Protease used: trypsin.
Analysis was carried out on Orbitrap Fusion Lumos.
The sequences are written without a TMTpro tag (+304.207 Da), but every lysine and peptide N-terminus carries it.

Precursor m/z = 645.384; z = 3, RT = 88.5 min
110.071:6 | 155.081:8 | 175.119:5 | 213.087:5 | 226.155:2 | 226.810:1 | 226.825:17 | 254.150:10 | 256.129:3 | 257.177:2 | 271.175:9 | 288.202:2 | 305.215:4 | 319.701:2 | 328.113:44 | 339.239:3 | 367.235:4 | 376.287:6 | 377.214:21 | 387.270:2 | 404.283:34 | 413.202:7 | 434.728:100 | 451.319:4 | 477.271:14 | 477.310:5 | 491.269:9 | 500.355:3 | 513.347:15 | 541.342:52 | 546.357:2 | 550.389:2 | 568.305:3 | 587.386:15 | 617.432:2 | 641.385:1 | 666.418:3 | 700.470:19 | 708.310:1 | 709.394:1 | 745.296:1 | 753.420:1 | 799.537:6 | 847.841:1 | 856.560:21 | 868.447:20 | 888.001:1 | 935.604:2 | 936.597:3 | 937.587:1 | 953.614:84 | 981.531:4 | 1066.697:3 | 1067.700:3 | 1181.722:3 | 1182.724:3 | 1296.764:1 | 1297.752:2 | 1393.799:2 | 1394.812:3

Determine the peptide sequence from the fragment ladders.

From precursor m/z 645.384 and charge 3+, the neutral mass comes to 1933.130 Da.

The y ladder begins at 19.018 (water plus a proton) and is read from the C-terminus:
y1 175.119: +156.101 = R
y2 288.202: +113.083 = L/I
y3 387.270: +99.068 = V
y4 500.355: +113.085 = L/I
y5 587.386: +87.031 = S
y6 700.470: +113.084 = L/I
y7 799.537: +99.067 = V
y8 856.560: +57.023 = G
y9 953.614: +97.054 = P
y10 1066.697: +113.083 = L/I
y11 1181.722: +115.025 = D
y13 1393.799: +212.077 = a gap, perhaps D + P
Gap between the last y ion and the whole peptide (MH+): 540.34 = a gap, perhaps H + V, after taking off the terminal +304.21

For the b series, read from the N-terminus and start from a proton (1.007):
b1 404.283: +403.276 = V with the terminal +304.21
b2 541.342: +137.059 = H
b4 753.420: +212.078 = a gap, perhaps D + P
b5 868.447: +115.027 = D
b6 981.531: +113.084 = L/I

These steps get as far as VH[gap 212.078]DLPGVLSLVLR, leaving the gaps open. I and L are not distinguished.

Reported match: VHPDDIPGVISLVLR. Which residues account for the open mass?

The gap of 212.078 is PD, calculated 212.080.
Total: 1933.132 Da calculated, 1933.130 Da from the precursor.

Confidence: near certain, 99%
Identified fragments: 110.071 is H immonium; 155.081 is internal PG; 175.119 is y1; 213.087 is internal PD; 254.150 is internal PGV; 271.175 is b2^2; 288.202 is y2; 305.215 is tag ion; 319.701 is b3^2; 328.113 is internal PDD; 367.235 is internal IPGV; 376.287 is a1; 377.214 is b4^2; 387.270 is y3; 404.283 is b1; 434.728 is b5^2; 477.310 is y9^2; 491.269 is b6^2; 500.355 is y4; 513.347 is a2; 541.342 is b2; 568.305 is b8^2; 587.386 is y5; 700.470 is y6; 753.420 is b4; 799.537 is y7; 856.560 is y8; 868.447 is b5; 935.604 is y9-H2O; 953.614 is y9; 981.531 is b6; 1066.697 is y10; 1067.700 is y10+i; 1181.722 is y11; 1182.724 is y11+i; 1393.799 is y13; 1394.812 is y13+i